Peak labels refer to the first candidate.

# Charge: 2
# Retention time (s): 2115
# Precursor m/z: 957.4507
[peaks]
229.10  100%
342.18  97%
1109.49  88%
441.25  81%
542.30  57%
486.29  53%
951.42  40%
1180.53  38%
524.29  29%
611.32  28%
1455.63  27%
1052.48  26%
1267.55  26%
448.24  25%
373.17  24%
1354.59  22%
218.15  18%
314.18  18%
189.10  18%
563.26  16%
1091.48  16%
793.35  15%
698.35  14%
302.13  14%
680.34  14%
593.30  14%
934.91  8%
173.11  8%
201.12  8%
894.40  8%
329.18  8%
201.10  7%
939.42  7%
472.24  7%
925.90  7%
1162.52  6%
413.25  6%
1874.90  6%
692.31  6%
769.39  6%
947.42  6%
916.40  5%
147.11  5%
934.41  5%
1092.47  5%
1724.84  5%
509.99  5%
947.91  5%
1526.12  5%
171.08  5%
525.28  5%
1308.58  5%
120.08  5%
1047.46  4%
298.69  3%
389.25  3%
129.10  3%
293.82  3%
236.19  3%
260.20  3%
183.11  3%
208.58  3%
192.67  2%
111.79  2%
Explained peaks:
m/z 147.11: y1
m/z 218.15: y2
m/z 448.24: y4
m/z 563.26: y5
m/z 692.31: y6
m/z 793.35: y7
m/z 894.40: y8
m/z 951.42: y9
m/z 1052.48: y10
m/z 1109.49: y11
m/z 1180.53: y12
m/z 1267.55: y13
m/z 1354.59: y14
m/z 1455.63: y15
m/z 1724.84: y18
m/z 129.10: y1-H2O
m/z 201.12: y2-NH3
m/z 329.18: y3-H2O
m/z 934.41: y9-NH3
m/z 1091.48: y11-H2O
m/z 1092.47: y11-NH3
m/z 1162.52: y12-H2O
m/z 229.10: b2-H2O
m/z 342.18: b3-H2O
m/z 441.25: b4-H2O
m/z 542.30: b5-H2O
m/z 302.13: internal TEA
m/z 120.08: Imm-F
First choice: [+42.0106]-FGIVTSSAGTGTTEDTEAK
How sure: 99%
Mods: acetylation on the N-terminus
Calculated mass: 1912.8902 Da
Explained intensity: 69%
Species: Homo sapiens
Neutral mass: 1912.887 Da
Stretches of unproven order: G2-V4, T16-E17

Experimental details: This one is from Homo sapiens. enzyme=trypsin. Ion dissociation was performed by HCD.